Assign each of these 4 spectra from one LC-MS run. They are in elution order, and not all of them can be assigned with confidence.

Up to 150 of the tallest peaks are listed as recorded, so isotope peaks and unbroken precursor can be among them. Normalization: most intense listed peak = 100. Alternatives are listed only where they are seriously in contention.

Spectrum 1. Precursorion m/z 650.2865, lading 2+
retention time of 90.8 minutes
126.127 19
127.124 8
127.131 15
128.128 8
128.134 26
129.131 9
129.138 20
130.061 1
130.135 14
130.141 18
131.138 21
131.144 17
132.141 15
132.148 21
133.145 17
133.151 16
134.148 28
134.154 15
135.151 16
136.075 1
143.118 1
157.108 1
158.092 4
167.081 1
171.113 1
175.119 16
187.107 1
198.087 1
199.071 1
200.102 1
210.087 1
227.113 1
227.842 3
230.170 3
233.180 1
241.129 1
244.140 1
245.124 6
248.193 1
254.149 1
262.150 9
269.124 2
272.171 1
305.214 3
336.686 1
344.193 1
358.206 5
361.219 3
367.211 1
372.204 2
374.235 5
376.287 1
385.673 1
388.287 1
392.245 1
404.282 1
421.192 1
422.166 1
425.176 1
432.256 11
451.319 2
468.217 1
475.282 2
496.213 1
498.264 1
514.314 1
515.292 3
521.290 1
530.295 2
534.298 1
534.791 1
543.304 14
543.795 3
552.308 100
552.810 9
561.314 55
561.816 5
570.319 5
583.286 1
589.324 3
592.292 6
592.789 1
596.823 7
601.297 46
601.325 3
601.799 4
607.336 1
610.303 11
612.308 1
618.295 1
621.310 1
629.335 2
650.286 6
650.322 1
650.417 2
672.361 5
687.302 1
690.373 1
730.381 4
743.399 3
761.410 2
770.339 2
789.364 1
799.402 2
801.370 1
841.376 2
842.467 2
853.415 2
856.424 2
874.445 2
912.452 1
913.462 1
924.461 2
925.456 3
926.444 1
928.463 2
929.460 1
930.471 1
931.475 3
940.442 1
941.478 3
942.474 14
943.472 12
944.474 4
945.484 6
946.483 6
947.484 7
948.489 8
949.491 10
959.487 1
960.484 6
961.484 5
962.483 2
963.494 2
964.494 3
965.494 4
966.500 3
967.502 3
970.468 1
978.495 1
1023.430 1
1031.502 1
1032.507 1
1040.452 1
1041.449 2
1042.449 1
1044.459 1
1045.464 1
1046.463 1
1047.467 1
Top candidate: (+304.21)-S(+79.97)TNT(+79.97)AVSR (fairly high, 85%) or (+304.21)-ST(+79.97)NT(+79.97)AVSR (very low, 15%)
Same sequence; the site is what is uncertain.
Chemical formula: C40[13C]7H85N13[15N]2O23P2 | Precursor mass error: -0.7 ppm | Intensity explained: 50% | Backbone bonds with an ion: 5 of 7 | Neutral mass: 1298.558 Da
Fragment annotation, taking the likeliest candidate:
m/z 126.127: reporter ion
m/z 127.124: reporter ion
m/z 127.131: reporter ion
m/z 128.128: reporter ion
m/z 128.134: reporter ion
m/z 129.131: reporter ion
m/z 129.138: reporter ion
m/z 130.135: reporter ion
m/z 130.141: reporter ion
m/z 131.138: reporter ion
m/z 131.144: reporter ion
m/z 132.141: reporter ion
m/z 132.148: reporter ion
m/z 133.145: reporter ion
m/z 133.151: reporter ion
m/z 134.148: reporter ion
m/z 134.154: reporter ion
m/z 135.151: reporter ion
m/z 157.108: y1-H2O
m/z 158.092: y1-NH3
m/z 175.119: y1
m/z 244.140: y2-H2O
m/z 245.124: y2-NH3
m/z 262.150: y2
m/z 305.214: cleaved tag
m/z 344.193: y3-NH3
m/z 361.219: y3
m/z 432.256: y4
m/z 475.282: b2-H3PO4
m/z 515.292: y5-H3PO4
m/z 589.324: b3-H3PO4
m/z 601.297: p-H3PO4++
m/z 601.799: p-H3PO4++ 13C
m/z 629.335: y6-H3PO4
m/z 650.286: p++
m/z 687.302: b3
m/z 730.381: y7-H3PO4
m/z 770.339: b4-H3PO4
m/z 841.376: b5-H3PO4
m/z 940.442: b6-H3PO4

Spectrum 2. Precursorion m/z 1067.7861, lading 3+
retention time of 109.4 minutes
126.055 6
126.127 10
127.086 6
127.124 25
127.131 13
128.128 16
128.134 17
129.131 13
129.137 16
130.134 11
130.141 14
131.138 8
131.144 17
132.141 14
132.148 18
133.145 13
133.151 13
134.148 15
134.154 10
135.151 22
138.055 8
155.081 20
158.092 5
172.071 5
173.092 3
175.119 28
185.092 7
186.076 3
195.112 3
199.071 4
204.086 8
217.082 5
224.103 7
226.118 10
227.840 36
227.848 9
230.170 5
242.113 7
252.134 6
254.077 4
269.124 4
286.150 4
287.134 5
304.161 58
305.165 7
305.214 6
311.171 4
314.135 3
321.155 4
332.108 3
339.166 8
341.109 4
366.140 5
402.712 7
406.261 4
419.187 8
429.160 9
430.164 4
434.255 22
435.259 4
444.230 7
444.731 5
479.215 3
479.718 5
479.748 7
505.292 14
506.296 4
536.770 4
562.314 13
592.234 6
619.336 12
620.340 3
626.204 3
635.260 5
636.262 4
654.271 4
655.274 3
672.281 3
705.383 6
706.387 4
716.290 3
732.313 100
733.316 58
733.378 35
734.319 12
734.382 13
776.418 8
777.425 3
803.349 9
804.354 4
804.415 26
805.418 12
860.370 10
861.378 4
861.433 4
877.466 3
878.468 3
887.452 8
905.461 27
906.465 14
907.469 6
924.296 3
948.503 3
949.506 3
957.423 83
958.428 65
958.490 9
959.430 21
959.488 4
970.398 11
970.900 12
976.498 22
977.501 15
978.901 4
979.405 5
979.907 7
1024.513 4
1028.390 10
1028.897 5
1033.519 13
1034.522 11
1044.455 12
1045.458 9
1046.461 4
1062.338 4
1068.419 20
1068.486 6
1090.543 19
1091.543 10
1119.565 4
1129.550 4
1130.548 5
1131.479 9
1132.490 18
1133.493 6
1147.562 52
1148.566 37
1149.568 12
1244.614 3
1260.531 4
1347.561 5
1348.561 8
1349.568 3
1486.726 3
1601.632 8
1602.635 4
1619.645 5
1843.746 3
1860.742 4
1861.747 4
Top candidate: (+304.21)-EAGGNATAGGGPPGS(+79.97)SSDSESSPGAPSEDER (very low, 35%) or (+304.21)-EAGGNATAGGGPPGSS(+79.97)SDSESSPGAPSEDER (very low, 30%) or (+304.21)-EAGGNATAGGGPPGSSS(+79.97)DSESSPGAPSEDER (very low, 30%)
Same sequence; the site is what is uncertain.
Neutral mass: 3200.336 Da
Fragment annotation, taking the likeliest candidate:
m/z 126.127: reporter ion
m/z 127.086: internal GP-CO
m/z 127.124: reporter ion
m/z 127.131: reporter ion
m/z 128.128: reporter ion
m/z 128.134: reporter ion
m/z 129.131: reporter ion
m/z 129.137: reporter ion
m/z 130.134: reporter ion
m/z 130.141: reporter ion
m/z 131.138: reporter ion
m/z 131.144: reporter ion
m/z 132.141: reporter ion
m/z 132.148: reporter ion
m/z 133.145: reporter ion
m/z 133.151: reporter ion
m/z 134.148: reporter ion
m/z 134.154: reporter ion
m/z 135.151: reporter ion
m/z 155.081: internal GP
m/z 158.092: y1-NH3
m/z 172.071: internal GN
m/z 173.092: internal AT
m/z 175.119: y1
m/z 185.092: internal SP
m/z 195.112: internal PP
m/z 199.071: internal SE-H2O
m/z 217.082: internal SE
m/z 224.103: internal SPG-H2O
m/z 226.118: internal PGA
m/z 242.113: internal SPG
m/z 252.134: internal GPP
m/z 269.124: internal GGGP
m/z 286.150: y2-H2O
m/z 287.134: y2-NH3
m/z 304.161: y2
m/z 305.165: y2 13C
m/z 305.214: cleaved tag
m/z 314.135: internal PSE
m/z 332.108: internal DSE
m/z 406.261: a1
m/z 419.187: y3
m/z 429.160: internal PSED
m/z 430.164: internal PSED 13C
m/z 434.255: b1
m/z 435.259: b1 13C
m/z 479.215: y9++
m/z 505.292: b2
m/z 506.296: b2 13C
m/z 562.314: b3
m/z 619.336: b4
m/z 620.340: b4 13C
m/z 635.260: y5
m/z 636.262: y5 13C
m/z 705.383: a5
m/z 706.387: a5 13C
m/z 732.313: y6
m/z 733.316: y6 13C
m/z 733.378: b5
m/z 734.319: y6 13C2
m/z 734.382: b5 13C
m/z 776.418: a6
m/z 777.425: a6 13C
m/z 803.349: y7
m/z 804.354: y7 13C
m/z 804.415: b6
m/z 805.418: b6 13C
m/z 860.370: y8
m/z 861.378: y8 13C
m/z 877.466: a7
m/z 878.468: a7 13C
m/z 887.452: b7-H2O
m/z 905.461: b7
m/z 906.465: b7 13C
m/z 907.469: b7 13C2
m/z 948.503: a8
m/z 949.506: a8 13C
m/z 957.423: y9
m/z 958.428: y9 13C
m/z 958.490: b8-H2O
m/z 959.430: y9 13C2
m/z 959.488: b8-H2O 13C
m/z 976.498: b8
m/z 977.501: b8 13C
m/z 978.901: y20-H3PO4++
m/z 979.405: y20-H3PO4++ 13C
m/z 979.907: y20-H3PO4++ 13C2
m/z 1033.519: b9
m/z 1034.522: b9 13C
m/z 1044.455: y10
m/z 1045.458: y10 13C
m/z 1046.461: y10 13C2
m/z 1090.543: b10
m/z 1091.543: b10 13C
m/z 1119.565: a11
m/z 1129.550: b11-H2O
m/z 1130.548: b11-H2O 13C
m/z 1131.479: y11
m/z 1147.562: b11
m/z 1148.566: b11 13C
m/z 1149.568: b11 13C2
m/z 1244.614: b12
m/z 1260.531: y12
m/z 1347.561: y13
m/z 1348.561: y13 13C
m/z 1349.568: y13 13C2

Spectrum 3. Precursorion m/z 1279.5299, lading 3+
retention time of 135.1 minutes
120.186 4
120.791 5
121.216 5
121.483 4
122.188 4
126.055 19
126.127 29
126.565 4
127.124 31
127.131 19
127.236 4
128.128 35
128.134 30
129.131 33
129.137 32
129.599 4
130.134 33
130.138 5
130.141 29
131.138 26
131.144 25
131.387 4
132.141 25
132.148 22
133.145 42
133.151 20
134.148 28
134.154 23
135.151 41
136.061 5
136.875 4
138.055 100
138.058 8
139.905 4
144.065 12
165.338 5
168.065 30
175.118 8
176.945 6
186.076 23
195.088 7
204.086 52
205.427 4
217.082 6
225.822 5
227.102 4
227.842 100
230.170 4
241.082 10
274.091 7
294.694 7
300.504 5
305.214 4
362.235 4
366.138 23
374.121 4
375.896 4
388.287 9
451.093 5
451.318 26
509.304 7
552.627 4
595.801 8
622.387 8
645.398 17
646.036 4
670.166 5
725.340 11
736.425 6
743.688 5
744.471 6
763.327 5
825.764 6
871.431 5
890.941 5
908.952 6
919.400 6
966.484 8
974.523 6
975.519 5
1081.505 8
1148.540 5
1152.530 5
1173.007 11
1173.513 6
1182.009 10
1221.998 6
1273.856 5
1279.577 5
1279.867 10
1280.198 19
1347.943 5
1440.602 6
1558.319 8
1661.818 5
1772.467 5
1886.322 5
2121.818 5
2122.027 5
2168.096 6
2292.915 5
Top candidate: (+304.21)-GFINDDDDEDEGEEDEGSDSGDSEDDVGHK(+304.21) (high, 99%)
Chemical formula: C141[13C]14H228N36[15N]4O73 | Precursor mass error: -0.8 ppm | Intensity explained: 50% | Backbone bonds with an ion: 15 of 29 | Neutral mass: 3835.568 Da
Fragment annotation:
m/z 126.127: reporter ion
m/z 127.124: reporter ion
m/z 127.131: reporter ion
m/z 128.128: reporter ion
m/z 128.134: reporter ion
m/z 129.131: reporter ion
m/z 129.137: reporter ion
m/z 130.134: reporter ion
m/z 130.138: reporter ion
m/z 130.141: reporter ion
m/z 131.138: reporter ion
m/z 131.144: reporter ion
m/z 132.141: reporter ion
m/z 132.148: reporter ion
m/z 133.145: reporter ion
m/z 133.151: reporter ion
m/z 134.148: reporter ion
m/z 134.154: reporter ion
m/z 135.151: reporter ion
m/z 294.694: y2++
m/z 305.214: cleaved tag
m/z 362.235: b1
m/z 451.318: y1
m/z 509.304: b2
m/z 595.801: y8++
m/z 622.387: b3
m/z 645.398: y3
m/z 725.340: y11++
m/z 736.425: b4
m/z 744.471: y4
m/z 919.400: y15++
m/z 966.484: b6
m/z 974.523: y6
m/z 975.519: y6 13C
m/z 1081.505: b7
m/z 1273.856: p-NH3+++
m/z 1440.602: b10

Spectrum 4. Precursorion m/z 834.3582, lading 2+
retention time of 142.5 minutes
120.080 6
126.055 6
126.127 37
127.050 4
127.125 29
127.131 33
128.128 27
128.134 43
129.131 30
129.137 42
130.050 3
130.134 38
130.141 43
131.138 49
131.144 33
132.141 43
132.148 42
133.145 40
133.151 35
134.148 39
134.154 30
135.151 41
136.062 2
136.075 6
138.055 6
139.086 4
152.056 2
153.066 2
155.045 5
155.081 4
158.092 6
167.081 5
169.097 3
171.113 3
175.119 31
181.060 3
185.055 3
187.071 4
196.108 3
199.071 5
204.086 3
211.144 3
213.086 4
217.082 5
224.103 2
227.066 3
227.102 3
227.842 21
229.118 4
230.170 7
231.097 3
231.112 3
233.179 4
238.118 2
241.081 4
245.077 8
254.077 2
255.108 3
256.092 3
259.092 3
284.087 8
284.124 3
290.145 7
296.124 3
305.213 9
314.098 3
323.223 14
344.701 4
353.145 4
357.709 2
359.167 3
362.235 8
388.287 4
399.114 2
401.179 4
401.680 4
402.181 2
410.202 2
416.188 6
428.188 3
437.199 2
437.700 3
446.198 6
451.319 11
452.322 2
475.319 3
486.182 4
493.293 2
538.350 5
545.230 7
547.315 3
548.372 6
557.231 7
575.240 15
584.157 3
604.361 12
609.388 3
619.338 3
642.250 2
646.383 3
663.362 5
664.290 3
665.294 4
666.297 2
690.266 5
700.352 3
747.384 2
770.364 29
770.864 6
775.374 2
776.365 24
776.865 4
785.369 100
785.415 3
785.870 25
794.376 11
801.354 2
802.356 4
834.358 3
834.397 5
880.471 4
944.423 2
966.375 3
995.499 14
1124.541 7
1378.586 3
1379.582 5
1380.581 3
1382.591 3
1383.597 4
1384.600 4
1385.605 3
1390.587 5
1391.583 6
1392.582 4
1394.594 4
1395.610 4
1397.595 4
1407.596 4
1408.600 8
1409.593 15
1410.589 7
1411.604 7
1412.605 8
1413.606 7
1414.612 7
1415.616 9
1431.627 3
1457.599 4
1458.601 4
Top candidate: (+304.21)-GIEFEDESS(+79.97)DR (fairly high, 85%) or (+304.21)-GIEFEDES(+79.97)SDR (very low, 15%)
Same sequence; the site is what is uncertain.
Chemical formula: C60[13C]7H104N15[15N]2O30P | Precursor mass error: -1.8 ppm | Intensity explained: 64% | Backbone bonds with an ion: 8 of 10 | Neutral mass: 1666.702 Da
Fragment annotation, taking the likeliest candidate:
m/z 120.080: imm(F)
m/z 126.127: reporter ion
m/z 127.125: reporter ion
m/z 127.131: reporter ion
m/z 128.128: reporter ion
m/z 128.134: reporter ion
m/z 129.131: reporter ion
m/z 129.137: reporter ion
m/z 130.134: reporter ion
m/z 130.141: reporter ion
m/z 131.138: reporter ion
m/z 131.144: reporter ion
m/z 132.141: reporter ion
m/z 132.148: reporter ion
m/z 133.145: reporter ion
m/z 133.151: reporter ion
m/z 134.148: reporter ion
m/z 134.154: reporter ion
m/z 135.151: reporter ion
m/z 158.092: y1-NH3
m/z 175.119: y1
m/z 290.145: y2
m/z 305.213: cleaved tag
m/z 359.167: y3-H3PO4
m/z 362.235: b1
m/z 446.198: y4-H3PO4
m/z 475.319: b2
m/z 575.240: y5-H3PO4
m/z 604.361: b3
m/z 690.266: y6-H3PO4
m/z 785.369: p-H3PO4++
m/z 785.870: p-H3PO4++ 13C
m/z 834.358: p++
m/z 880.471: b5
m/z 966.375: y8-H3PO4
m/z 995.499: b6
m/z 1124.541: b7
m/z 1395.610: b10-H3PO4

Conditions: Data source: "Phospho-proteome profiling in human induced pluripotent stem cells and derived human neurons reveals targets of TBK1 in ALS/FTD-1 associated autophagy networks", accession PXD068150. Origin (species): Homo sapiens. Sample details: method: TMTpro 18-plex, Orbitrap HCD MS2. Proteins were cut into peptides with trypsin. Peptide fragmentation: HCD.